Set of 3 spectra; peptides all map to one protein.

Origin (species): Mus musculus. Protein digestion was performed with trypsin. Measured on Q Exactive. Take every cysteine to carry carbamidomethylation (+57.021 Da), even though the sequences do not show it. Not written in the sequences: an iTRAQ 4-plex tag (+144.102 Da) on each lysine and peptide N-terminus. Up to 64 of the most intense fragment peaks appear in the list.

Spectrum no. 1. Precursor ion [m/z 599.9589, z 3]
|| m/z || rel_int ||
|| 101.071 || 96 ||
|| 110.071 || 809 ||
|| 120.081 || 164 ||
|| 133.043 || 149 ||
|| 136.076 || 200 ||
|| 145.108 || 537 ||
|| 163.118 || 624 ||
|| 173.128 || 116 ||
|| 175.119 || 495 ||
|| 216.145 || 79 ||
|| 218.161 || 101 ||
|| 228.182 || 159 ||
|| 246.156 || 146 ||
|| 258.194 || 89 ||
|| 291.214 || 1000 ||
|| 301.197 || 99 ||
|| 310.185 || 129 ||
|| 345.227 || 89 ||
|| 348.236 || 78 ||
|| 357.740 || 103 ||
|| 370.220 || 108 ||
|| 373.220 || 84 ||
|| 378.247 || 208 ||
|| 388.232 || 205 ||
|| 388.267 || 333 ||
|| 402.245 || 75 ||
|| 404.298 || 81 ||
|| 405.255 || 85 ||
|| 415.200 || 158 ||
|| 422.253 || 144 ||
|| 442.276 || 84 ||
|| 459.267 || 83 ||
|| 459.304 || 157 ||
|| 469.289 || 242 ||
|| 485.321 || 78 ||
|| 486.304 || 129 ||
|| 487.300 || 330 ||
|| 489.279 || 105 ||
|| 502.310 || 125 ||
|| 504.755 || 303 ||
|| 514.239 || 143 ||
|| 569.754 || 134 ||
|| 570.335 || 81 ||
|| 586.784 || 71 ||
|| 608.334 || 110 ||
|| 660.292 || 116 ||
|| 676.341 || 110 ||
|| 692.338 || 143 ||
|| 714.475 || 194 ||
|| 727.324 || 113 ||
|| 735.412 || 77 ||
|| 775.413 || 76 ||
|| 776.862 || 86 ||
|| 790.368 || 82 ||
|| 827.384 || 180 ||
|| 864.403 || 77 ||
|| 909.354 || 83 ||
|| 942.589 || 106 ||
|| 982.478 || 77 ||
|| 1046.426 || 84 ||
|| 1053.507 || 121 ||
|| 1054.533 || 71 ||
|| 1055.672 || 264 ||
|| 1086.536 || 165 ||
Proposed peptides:
1. TVSENDERDWMK (prob. 99%)
Fragment annotation: 291.214: y_1 +K, 422.253: y_2 +M, 608.334: y_3 +W, 504.755: y_6++ +ERD, 727.324: y_10++, 776.862: y_11++ +V, 246.156: b_1 +T, 345.227: b_2 +V, 790.368: b_6, 218.161: a_1, 145.108: cleaved tag

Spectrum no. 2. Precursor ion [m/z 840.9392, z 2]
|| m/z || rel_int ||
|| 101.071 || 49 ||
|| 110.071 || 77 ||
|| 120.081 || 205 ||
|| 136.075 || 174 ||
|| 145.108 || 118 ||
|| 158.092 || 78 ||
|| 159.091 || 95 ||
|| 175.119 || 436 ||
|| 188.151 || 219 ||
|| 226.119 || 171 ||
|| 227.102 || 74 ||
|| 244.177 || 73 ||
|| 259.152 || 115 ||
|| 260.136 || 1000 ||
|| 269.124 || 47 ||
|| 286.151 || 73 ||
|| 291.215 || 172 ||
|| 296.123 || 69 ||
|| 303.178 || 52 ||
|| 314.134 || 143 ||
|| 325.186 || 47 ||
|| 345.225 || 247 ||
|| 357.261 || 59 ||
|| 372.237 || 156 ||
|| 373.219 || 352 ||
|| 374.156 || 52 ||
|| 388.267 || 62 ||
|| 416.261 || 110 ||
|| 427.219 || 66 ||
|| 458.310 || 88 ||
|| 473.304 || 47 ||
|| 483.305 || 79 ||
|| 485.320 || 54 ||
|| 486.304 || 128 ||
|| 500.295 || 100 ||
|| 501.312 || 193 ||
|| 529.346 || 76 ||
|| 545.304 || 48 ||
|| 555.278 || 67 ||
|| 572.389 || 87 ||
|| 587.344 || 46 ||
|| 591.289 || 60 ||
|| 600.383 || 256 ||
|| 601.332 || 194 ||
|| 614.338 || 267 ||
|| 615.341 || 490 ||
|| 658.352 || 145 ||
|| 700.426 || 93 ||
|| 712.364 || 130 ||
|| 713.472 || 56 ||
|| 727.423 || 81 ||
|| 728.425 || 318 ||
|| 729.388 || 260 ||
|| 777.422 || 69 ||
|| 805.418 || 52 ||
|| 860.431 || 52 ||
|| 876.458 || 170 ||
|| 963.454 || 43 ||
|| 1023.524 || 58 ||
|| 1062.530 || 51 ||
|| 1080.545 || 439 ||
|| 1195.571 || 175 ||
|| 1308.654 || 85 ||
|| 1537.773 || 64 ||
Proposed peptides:
1. DILDGFFPSELQR (prob. 99%)
Fragment annotation: 175.119: y_1 +R, 303.178: y_2 +Q, 416.261: y_3 +L, 545.304: y_4 +E, 729.388: y_6 +PS, 876.458: y_7 +F, 1023.524: y_8 +F, 1080.545: y_9 +G, 1195.571: y_10 +D, 1308.654: y_11 +L, 260.136: b_1 +D, 373.219: b_2 +I, 486.304: b_3 +L, 601.332: b_4 +D, 658.352: b_5 +G, 805.418: b_6 +F, 158.092: y_1-NH3, 286.151: y_2-NH3, 712.364: y_6-NH3, 1062.530: y_9-H2O, 345.225: a_2, 458.310: a_3, 777.422: a_6, 296.123: internal-PSE-H2O, 314.134: internal-PSE, 427.219: internal-PSEL, 555.278: internal-PSELQ, 101.071: immonium Q, 120.081: immonium F, 145.108: cleaved tag

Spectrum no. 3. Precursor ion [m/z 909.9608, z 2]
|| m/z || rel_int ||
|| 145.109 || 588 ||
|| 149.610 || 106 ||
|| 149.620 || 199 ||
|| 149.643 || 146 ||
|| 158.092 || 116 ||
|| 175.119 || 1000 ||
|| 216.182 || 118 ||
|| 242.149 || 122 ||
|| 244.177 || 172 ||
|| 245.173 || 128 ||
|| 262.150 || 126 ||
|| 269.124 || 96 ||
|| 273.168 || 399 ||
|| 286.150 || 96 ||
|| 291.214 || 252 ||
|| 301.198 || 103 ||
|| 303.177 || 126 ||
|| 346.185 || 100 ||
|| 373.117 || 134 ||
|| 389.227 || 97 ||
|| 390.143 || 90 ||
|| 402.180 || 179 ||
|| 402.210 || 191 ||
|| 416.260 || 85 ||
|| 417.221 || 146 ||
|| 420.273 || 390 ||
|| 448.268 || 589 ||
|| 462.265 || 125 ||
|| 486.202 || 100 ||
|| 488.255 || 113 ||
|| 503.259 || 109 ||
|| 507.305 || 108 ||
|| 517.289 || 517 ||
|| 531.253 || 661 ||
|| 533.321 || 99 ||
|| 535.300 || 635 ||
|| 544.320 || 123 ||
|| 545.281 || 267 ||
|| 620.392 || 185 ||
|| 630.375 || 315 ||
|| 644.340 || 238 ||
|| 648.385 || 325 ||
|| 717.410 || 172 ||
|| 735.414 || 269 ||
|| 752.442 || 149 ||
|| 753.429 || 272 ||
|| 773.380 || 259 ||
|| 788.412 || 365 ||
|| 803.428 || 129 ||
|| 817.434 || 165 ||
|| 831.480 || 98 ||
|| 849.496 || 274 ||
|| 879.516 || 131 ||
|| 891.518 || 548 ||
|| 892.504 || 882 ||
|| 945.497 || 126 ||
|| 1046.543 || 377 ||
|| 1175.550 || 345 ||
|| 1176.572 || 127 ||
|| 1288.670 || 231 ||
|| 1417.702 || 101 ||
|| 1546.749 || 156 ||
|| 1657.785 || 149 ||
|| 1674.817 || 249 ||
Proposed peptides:
1. QEELETQCIQLQR (prob. 99%)
Fragment annotation: 175.119: y_1 +R, 303.177: y_2 +Q, 416.260: y_3 +L, 544.320: y_4 +Q, 817.434: y_6 +CI, 945.497: y_7 +Q, 1046.543: y_8 +T, 1288.670: y_10 +LE, 1417.702: y_11 +E, 1546.749: y_12 +E, 273.168: b_1 +Q, 402.210: b_2 +E, 531.253: b_3 +E, 644.340: b_4 +L, 773.380: b_5 +E, 158.092: y_1-NH3, 286.150: y_2-NH3, 245.173: a_1, 503.259: a_3, 390.143: internal-TQC, 402.180: internal-QCI, 145.109: cleaved tag

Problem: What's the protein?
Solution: UBX domain-containing protein 11 (Ubxn11, Q9D572).

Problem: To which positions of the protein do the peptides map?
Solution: QEELETQCIQLQR (124-136), TVSENDERDWMK (166-177), DILDGFFPSELQR (260-272).

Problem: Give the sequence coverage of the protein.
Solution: Covered: 38 of 484 residues = 8%.